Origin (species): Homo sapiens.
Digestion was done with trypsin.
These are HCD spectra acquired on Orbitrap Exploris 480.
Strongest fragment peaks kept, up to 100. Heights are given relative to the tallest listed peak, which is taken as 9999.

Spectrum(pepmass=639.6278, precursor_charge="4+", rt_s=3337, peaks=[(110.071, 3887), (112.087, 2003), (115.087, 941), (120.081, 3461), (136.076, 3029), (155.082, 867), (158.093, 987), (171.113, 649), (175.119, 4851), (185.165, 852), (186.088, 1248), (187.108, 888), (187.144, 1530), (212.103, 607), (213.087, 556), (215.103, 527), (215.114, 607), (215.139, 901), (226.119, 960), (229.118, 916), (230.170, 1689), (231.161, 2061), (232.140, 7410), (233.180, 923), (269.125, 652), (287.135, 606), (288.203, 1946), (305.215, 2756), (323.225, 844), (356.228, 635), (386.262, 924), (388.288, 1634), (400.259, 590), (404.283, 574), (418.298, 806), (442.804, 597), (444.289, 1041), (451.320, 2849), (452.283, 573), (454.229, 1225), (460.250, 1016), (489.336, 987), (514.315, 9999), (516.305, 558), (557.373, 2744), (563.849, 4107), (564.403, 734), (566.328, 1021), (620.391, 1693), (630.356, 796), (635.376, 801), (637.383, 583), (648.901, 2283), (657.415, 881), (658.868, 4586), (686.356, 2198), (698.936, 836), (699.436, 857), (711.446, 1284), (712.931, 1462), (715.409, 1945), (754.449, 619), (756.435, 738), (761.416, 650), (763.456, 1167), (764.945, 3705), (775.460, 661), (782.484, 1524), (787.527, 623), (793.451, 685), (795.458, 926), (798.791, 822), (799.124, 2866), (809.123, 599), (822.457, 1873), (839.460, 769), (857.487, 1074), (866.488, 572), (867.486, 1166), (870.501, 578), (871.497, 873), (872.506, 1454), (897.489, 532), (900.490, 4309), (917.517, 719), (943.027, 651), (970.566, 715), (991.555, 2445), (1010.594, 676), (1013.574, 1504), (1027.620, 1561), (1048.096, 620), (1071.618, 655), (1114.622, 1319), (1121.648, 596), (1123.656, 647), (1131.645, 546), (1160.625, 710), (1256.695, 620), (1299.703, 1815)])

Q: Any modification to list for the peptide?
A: Yes, the following: a TMTpro tag on the N-terminus.

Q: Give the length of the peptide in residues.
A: 21 residues long.

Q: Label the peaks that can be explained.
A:
175.119 → y(1)
232.140 → y(2)
460.250 → y(4)
917.517 → y(8)
1131.645 → y(10)
566.328 → y(10)(2+)
630.356 → y(11)(2+)
658.868 → y(12)(2+)
715.409 → y(13)(2+)
764.945 → y(14)(2+)
822.457 → y(15)(2+)
943.027 → y(18)(2+)
991.555 → y(19)(2+)
1048.096 → y(20)(2+)
231.161 → b(1)(2+)
400.259 → b(5)(2+)
1027.620 → b(7)
514.315 → b(7)(2+)
563.849 → b(8)(2+)
620.391 → b(9)(2+)
648.901 → b(10)(2+)
712.931 → b(11)(2+)
763.456 → b(12)(2+)
775.460 → b(19)(3+)
158.093 → y(1)-NH3
215.114 → y(2)-NH3
686.356 → y(6)-NH3
900.490 → y(8)-NH3
1013.574 → y(9)-NH3
1114.622 → y(10)-NH3
1299.703 → y(12)-NH3
756.435 → y(14)-NH3(2+)
557.373 → b(2)-NH3
711.446 → b(4)-NH3
356.228 → b(4)-NH3(2+)
782.484 → b(5)-NH3
1010.594 → b(7)-NH3
754.449 → b(12)-H2O(2+)
635.376 → precursor-NH3(4+)
155.082 → PG internal
171.113 → IG internal
186.088 → GQ internal
187.108 → DV-CO internal
187.144 → TI-CO internal
215.103 → DV internal
215.139 → TI internal
226.119 → PGA internal
229.118 → ID internal
269.125 → GQT-H2O internal
287.135 → GQT internal
454.229 → PGAID internal
112.087 → imm R-NH3
305.215 → intact tag

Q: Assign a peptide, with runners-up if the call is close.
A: [TMTpro]-RLPGAIDVIGQTITISRVEGR (confident)